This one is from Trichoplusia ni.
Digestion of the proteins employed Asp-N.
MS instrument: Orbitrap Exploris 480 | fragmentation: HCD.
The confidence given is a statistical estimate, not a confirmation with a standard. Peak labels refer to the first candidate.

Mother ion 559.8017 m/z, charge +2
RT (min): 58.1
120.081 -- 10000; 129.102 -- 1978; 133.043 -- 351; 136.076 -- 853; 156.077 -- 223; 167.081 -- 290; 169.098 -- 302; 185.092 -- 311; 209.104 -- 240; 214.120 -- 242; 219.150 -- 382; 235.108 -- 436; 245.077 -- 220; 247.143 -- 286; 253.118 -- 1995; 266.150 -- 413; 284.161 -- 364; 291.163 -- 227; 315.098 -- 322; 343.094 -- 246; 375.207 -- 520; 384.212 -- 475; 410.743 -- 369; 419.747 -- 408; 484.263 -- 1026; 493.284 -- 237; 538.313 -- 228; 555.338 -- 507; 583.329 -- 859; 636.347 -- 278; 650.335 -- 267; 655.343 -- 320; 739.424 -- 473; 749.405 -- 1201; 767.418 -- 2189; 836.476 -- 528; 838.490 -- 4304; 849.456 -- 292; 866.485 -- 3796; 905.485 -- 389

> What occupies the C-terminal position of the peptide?
Serine, symbol S.

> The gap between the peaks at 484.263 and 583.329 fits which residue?
The step is 99.066; valine (V) has residue mass 99.068 and matches it.

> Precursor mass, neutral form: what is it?
1117.589 Da, which is the difference m/z − 1.00728 multiplied by 2.

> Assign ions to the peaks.
mz,ion
253.118,y2
905.485,y8
214.120,b2
484.263,b4
583.329,b5
767.418,b7
384.212,b7++
866.485,b8
235.108,y2-H2O
749.405,b7-H2O
375.207,b7-H2O++
849.456,b8-NH3
555.338,a5
739.424,a7
838.490,a8
167.081,internal PS-H2O
185.092,internal PS
219.150,internal VF-CO
247.143,internal VF
266.150,internal VPS-H2O
284.161,internal VPS
120.081,imm F

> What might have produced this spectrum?
VNNRVPSVFS [very strong, 99%]

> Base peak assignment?
It is imm F at m/z 120.081: the immonium ion of phenylalanine.

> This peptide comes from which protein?
Small ribosomal subunit protein uS4 (LOC113502023, A0A7E5WFJ6), residues 2 to 11.